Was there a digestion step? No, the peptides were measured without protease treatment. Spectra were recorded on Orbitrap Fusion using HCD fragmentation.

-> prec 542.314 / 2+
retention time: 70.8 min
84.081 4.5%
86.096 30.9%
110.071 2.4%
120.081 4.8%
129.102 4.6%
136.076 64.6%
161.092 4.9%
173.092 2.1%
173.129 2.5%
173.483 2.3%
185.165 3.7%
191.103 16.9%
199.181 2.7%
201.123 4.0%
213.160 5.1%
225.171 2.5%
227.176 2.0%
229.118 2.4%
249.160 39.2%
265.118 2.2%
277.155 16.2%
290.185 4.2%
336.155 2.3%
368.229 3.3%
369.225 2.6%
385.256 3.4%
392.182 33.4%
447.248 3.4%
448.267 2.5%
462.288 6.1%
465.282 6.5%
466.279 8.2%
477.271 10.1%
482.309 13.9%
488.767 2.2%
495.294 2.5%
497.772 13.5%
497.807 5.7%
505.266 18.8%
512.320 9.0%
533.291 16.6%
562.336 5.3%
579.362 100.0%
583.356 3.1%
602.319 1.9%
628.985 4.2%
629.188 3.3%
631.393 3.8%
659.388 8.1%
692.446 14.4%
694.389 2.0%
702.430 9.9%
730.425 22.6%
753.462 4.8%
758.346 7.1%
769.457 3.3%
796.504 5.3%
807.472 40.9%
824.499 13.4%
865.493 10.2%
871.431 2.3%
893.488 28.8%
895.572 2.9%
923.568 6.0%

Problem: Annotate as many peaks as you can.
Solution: y3 +PRL at 385.256 | y4 +P at 482.309 | y5 +P at 579.362 | y5^2+ at 290.185 | y6 +L at 692.446 | y7 +D at 807.472 | b2 +YI at 277.155 | b3 +D at 392.182 | b4 +L at 505.266 | b5 +P at 602.319 | y3-17 at 368.229 | y4-17 at 465.282 | y5-17 at 562.336 | a2 at 249.160 | a4 at 477.271 | internal ID-28 at 201.123 | internal ID at 229.118 | internal PPPR at 448.267 | imm. L/I at 86.096 | imm. Y at 136.076

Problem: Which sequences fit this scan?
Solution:
1. YIDLPPPRL 99%
Looks chimeric with: RLIEFAYTA, charge 2, m/z 542.30; its peaks: y2 at 191.103 | b4 at 512.320 | b5 at 659.388 | b6 at 730.425 | b7 at 893.488